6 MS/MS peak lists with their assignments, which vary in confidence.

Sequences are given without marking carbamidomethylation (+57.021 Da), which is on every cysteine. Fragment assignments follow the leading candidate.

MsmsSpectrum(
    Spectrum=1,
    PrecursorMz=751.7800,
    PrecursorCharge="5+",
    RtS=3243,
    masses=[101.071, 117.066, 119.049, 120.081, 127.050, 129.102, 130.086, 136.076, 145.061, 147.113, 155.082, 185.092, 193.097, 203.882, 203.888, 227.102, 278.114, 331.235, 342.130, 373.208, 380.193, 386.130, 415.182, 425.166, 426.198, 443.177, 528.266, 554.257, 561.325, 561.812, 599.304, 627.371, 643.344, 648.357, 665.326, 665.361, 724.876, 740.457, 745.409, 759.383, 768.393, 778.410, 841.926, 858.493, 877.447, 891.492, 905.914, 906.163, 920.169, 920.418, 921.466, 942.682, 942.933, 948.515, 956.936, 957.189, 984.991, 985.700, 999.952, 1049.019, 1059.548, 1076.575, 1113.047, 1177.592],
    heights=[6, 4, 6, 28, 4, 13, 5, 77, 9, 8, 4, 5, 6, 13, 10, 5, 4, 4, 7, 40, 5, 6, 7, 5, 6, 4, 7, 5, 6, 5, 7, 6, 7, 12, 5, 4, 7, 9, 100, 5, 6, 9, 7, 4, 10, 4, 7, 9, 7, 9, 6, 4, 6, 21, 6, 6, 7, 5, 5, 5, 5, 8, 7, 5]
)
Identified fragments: 147.113 (y1), 331.235 (y3), 561.325 (y5), 648.357 (y6), 745.409 (y7), 373.208 (y7(2+)), 858.493 (y8), 627.371 (b5), 740.457 (b6), 561.812 (b10(2+)), 643.344 (b11(2+)), 724.876 (b12(2+)), 768.393 (b13(2+)), 841.926 (b14(2+)), 877.447 (b15(2+)), 984.991 (b17(2+)), 1049.019 (b18(2+)), 1113.047 (b19(2+)), 129.102 (y1-H2O), 130.086 (y1-NH3), 759.383 (b13-H2O(2+)), 155.082 (GP internal), 185.092 (PS internal), 227.102 (PE internal), 278.114 (NY internal), 342.130 (PED internal), 415.182 (PSTE internal), 443.177 (PEDT internal), 528.266 (PSTEL internal), 599.304 (PSTELA internal), 101.071 (immonium Q), 120.081 (immonium F), 136.076 (immonium Y)
Ranked matches:
  KRGWVLGPNNYYSFASQQQKPEDTTIPSTELAK selected as M+1 (45%)
  KRGWVLGPNNYYSFASQQQ[+0.9840]KPEDTTIPSTELAK (35%)

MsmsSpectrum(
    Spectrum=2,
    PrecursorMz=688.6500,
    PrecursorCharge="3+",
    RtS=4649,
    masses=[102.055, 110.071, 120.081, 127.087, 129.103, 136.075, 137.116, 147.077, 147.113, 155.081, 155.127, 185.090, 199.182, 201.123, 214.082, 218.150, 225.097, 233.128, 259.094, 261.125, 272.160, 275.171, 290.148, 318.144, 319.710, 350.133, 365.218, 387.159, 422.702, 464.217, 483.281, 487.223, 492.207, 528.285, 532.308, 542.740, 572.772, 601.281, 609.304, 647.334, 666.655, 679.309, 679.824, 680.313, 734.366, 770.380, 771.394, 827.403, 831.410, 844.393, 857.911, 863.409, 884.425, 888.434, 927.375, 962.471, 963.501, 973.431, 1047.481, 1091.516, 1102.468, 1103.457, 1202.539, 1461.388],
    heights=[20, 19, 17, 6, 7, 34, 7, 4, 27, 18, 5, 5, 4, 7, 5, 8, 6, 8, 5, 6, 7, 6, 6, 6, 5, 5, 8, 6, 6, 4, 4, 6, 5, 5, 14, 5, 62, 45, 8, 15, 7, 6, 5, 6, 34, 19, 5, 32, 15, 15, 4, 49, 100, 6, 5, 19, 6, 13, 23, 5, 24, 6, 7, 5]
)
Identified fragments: 147.113 (y1), 218.150 (y2), 365.218 (y3), 528.285 (y4), 770.380 (y7), 827.403 (y8), 884.425 (y9), 1047.481 (y10), 572.772 (y11(2+)), 601.281 (y12(2+)), 129.103 (y1-H2O), 201.123 (y2-NH3), 679.309 (y14-H2O(2+)), 127.087 (GP-CO internal), 155.081 (GP internal), 233.128 (PY-CO internal), 261.125 (PY internal), 318.144 (GPY internal), 120.081 (immonium F), 136.075 (immonium Y)
Ranked matches:
  [+43.0058]-GGNFGGRSSGPYGGGGQYFAK (99%)
Modified residues: carbamylation on the N-terminus; Molecular formula: C90H126N28O29; Calculated monoisotopic mass: 2062.9246 Da; Mass error: +1.8 ppm; Share of listed intensity explained: 51%

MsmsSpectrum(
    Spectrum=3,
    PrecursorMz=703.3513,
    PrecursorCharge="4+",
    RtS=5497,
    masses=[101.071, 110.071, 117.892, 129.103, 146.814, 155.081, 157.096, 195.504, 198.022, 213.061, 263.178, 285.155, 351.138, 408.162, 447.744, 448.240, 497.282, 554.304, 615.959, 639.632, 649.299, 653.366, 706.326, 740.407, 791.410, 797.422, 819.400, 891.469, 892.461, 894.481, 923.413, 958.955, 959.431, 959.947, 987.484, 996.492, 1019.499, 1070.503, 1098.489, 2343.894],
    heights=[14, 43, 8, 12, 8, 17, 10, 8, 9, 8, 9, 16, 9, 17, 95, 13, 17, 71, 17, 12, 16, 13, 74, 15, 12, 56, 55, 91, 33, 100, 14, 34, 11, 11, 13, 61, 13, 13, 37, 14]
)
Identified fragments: 497.282 (y5), 554.304 (y6), 653.366 (y7), 740.407 (y8), 797.422 (y9), 894.481 (y10), 447.744 (y10(2+)), 996.492 (y22(2+)), 351.138 (b3), 408.162 (b4), 649.299 (b6), 706.326 (b7), 819.400 (b8), 615.959 (b19(3+)), 958.955 (b20(2+)), 639.632 (b20(3+)), 987.484 (y22-H2O(2+)), 1070.503 (b23-H2O(2+)), 791.410 (a8), 129.103 (VG-CO internal), 155.081 (PG internal), 157.096 (VG internal), 285.155 (NGL internal), 101.071 (immonium Q), 110.071 (immonium H)
Ranked matches:
  [+42.0106]-GHNGLQGLPGIAGHHGDQGAPGSVGPAGPR (90%)
Modified residues: acetylation on the N-terminus; Molecular formula: C119H184N42O38; Calculated monoisotopic mass: 2809.3757 Da; Mass error: +0.2 ppm; Share of listed intensity explained: 74%

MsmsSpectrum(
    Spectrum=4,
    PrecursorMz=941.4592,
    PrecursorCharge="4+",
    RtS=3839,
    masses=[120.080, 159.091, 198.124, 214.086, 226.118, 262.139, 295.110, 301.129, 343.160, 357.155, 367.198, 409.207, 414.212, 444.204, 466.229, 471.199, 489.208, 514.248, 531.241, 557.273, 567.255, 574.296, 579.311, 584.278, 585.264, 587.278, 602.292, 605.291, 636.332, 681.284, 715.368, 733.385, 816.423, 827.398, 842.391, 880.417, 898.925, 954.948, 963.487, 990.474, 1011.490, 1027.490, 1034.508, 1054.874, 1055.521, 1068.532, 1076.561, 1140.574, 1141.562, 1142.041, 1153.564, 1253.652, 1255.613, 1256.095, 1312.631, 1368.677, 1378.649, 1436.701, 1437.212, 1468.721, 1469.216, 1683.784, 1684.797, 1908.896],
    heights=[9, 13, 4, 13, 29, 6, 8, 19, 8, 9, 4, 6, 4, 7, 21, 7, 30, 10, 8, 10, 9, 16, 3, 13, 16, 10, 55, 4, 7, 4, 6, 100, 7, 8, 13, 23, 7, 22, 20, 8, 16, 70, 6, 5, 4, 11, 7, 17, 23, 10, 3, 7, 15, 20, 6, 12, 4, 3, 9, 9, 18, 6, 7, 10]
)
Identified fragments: 262.139 (y2), 409.207 (y3), 466.229 (y4), 579.311 (y5), 636.332 (y6), 733.385 (y7), 367.198 (y7(2+)), 880.417 (y8), 1027.490 (y9), 514.248 (y9(2+)), 1140.574 (y10), 1253.652 (y11), 1368.677 (y12), 1468.721 (y28(2+)), 489.208 (b4), 602.292 (b5), 827.398 (b7), 990.474 (b18(2+)), 715.368 (y7-H2O), 816.423 (y8-CH4SO), 963.487 (y9-CH4SO), 357.155 (b3-H2O), 471.199 (b4-H2O), 584.278 (b5-H2O), 585.264 (b5-NH3), 574.296 (a5), 198.124 (PQ-CO internal), 226.118 (PQ internal), 295.110 (FM[+15.9949] internal), 301.129 (WN internal), 343.160 (GGLD internal), 414.212 (WNI internal), 587.278 (PGLGFD internal), 120.080 (immonium F), 159.091 (immonium W), 1469.216 (y28(2+) M+1)
Ranked matches:
  TSWNIPQPGEGDVREEALSTGGLDLIFM[+15.9949]PGLGFDK (90%)
Modified residues: oxidation on M28; Molecular formula: C167H256N42O55S; Calculated monoisotopic mass: 3761.8247 Da; Mass error: -4.5 ppm; Share of listed intensity explained: 70%

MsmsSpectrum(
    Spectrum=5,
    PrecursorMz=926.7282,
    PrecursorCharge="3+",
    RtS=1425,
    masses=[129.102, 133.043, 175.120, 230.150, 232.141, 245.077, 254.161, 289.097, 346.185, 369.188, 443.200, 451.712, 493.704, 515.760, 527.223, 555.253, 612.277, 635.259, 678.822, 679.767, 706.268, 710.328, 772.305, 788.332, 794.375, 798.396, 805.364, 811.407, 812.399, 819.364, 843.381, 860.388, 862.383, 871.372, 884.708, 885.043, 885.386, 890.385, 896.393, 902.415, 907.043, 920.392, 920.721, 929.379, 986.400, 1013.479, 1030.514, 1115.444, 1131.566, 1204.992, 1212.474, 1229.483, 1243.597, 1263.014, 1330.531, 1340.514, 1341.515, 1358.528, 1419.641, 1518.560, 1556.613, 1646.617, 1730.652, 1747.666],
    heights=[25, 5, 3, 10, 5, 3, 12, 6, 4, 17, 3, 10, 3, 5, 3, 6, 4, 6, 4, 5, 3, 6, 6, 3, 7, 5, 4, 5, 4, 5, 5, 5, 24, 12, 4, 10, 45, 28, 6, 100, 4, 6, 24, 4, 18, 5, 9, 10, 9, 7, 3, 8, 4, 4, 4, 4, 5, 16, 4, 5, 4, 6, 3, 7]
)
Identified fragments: 175.120 (y1), 232.141 (y2), 346.185 (y3), 635.259 (y5), 805.364 (y7), 902.415 (y8), 451.712 (y8(2+)), 1030.514 (y9), 515.760 (y9(2+)), 1131.566 (y10), 1419.641 (y12), 710.328 (y12(2+)), 896.393 (y15(2+)), 1204.992 (y21(2+)), 254.161 (b2), 369.188 (b3), 555.253 (b5), 612.277 (b6), 772.305 (b7), 871.372 (b8), 986.400 (b9), 493.704 (b9(2+)), 1115.444 (b10), 1229.483 (b11), 1358.528 (b12), 679.767 (b12(2+)), 1518.560 (b13), 1646.617 (b14), 1747.666 (b15), 788.332 (y7-NH3), 885.386 (y8-NH3), 443.200 (y8-NH3(2+)), 1013.479 (y9-NH3), 1340.514 (b12-H2O), 1341.515 (b12-NH3), 1730.652 (b15-NH3), 929.379 (b16-H2O(2+)), 843.381 (a8), 1330.531 (a12), 920.392 (p-H2O(3+)), 920.721 (p-NH3(3+)), 230.150 (TK internal), 245.077 (DE internal), 289.097 (CQ internal), 133.043 (immonium C(cam))
Ranked matches:
  RPDGEGCVDENECQTKPGICENGR selected as M+1 (90%)
Modified residues: only the fixed ones; Molecular formula: C107H173N37O44S3; Calculated monoisotopic mass: 2776.1599 Da; Share of listed intensity explained: 75%

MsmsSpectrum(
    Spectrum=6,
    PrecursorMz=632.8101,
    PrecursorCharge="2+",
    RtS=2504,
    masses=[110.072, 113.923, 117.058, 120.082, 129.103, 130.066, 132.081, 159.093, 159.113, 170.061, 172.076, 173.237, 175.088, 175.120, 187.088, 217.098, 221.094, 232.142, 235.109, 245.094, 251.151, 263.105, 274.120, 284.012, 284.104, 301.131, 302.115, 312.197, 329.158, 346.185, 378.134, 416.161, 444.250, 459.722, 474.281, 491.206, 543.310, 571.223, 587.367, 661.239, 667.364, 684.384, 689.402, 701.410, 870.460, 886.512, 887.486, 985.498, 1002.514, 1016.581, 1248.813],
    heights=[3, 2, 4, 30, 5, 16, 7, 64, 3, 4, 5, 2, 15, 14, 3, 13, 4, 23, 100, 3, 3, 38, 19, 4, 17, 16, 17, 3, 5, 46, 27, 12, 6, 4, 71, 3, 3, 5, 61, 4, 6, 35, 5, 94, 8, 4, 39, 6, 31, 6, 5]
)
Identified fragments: 175.120 (y1), 232.142 (y2), 346.185 (y3), 474.281 (y4), 587.367 (y5), 701.410 (y6), 887.486 (y7), 444.250 (y7(2+)), 1002.514 (y8), 263.105 (b2), 378.134 (b3), 329.158 (y3-NH3), 684.384 (y6-NH3), 870.460 (y7-NH3), 985.498 (y8-NH3), 245.094 (b2-H2O), 235.109 (a2), 274.120 (DW-CO internal), 301.131 (WN internal), 302.115 (DW internal), 416.161 (DWN internal), 120.082 (immonium F), 159.093 (immonium W)
Ranked matches:
  DFDWNLKNGR (99%)
Modified residues: none; Molecular formula: C56H81N17O17; Calculated monoisotopic mass: 1263.5996 Da; Mass error: +4.8 ppm; Share of listed intensity explained: 83%

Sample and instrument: Species sampled: Homo sapiens. Digestion: trypsin. Spectra were acquired by HCD fragmentation.